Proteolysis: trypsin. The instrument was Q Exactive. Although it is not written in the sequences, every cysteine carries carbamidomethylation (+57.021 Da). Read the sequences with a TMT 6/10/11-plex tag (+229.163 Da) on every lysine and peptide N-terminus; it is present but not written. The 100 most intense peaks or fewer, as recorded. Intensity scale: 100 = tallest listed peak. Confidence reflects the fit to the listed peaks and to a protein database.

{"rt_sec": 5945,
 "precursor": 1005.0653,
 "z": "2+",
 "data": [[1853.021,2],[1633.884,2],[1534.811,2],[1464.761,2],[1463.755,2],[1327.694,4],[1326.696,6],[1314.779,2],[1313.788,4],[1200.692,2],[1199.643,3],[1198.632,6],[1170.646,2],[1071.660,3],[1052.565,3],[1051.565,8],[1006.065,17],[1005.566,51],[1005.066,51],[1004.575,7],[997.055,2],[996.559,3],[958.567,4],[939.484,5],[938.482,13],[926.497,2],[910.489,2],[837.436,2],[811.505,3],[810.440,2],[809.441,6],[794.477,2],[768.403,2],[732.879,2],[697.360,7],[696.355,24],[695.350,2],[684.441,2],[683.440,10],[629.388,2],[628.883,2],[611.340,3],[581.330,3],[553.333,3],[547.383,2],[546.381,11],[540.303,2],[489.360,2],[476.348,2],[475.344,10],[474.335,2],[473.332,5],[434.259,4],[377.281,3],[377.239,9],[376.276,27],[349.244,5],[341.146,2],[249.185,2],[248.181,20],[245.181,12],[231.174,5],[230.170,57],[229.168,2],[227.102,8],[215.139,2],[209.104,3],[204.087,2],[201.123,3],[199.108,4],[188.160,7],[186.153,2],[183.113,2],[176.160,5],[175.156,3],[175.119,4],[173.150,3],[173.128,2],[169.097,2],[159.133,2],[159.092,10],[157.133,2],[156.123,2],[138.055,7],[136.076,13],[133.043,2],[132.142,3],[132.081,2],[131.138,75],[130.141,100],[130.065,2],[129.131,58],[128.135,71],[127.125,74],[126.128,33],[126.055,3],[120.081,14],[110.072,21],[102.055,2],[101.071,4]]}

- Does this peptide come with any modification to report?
  No reportable modification.

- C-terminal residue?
  Residue: lysine (K).

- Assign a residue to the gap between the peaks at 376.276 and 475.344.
  That is a gap of 99.068, so it matches valine (V) (residue mass 99.068).

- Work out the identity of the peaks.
  y1 +K at 376.276; y2 +V at 475.344; y3 +A at 546.381; y4 +H at 683.440; y5 +Q at 811.505; y6 +F at 958.567; y7 +L at 1071.660; y8 +E at 1200.692; y9 +I at 1313.788; b1 +F at 377.239; b2 +G at 434.259; b3 +F at 581.330; b4 +D at 696.355; b5 +I at 809.441; b6 +E at 938.482; b7 +L at 1051.565; b8 +F at 1198.632; b9 +Q at 1326.696; b10 +H at 1463.755; y5-NH3 at 794.477; a1 at 349.244; a3 at 553.333; a6 at 910.489; a8 at 1170.646; parent-NH3^2 at 996.559; parent^2 at 1005.066; int(HA) at 209.104; immonium Q at 101.071; immonium E at 102.055; immonium H at 110.072; immonium F at 120.081; intact tag at 230.170; tag reporter at 126.128; tag reporter at 127.125; tag reporter at 128.135; tag reporter at 129.131; tag reporter at 130.141; tag reporter at 131.138; tag reporter M+1 at 132.142; intact tag M+1 at 231.174; y1 M+1 at 377.281; y2 M+1 at 476.348; y3 M+1 at 547.383; y4 M+1 at 684.441; b4 M+1 at 697.360; b5 M+1 at 810.440; b6 M+1 at 939.484; parent-NH3^2 M+1 at 997.055; parent^2 M+1 at 1005.566; parent^2 M+2 at 1006.065; b7 M+1 at 1052.565; b8 M+1 at 1199.643; b9 M+1 at 1327.694; b10 M+1 at 1464.761

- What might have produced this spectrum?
  FGFDIELFQHAVK
ID confidence: 99%
Alternatives: none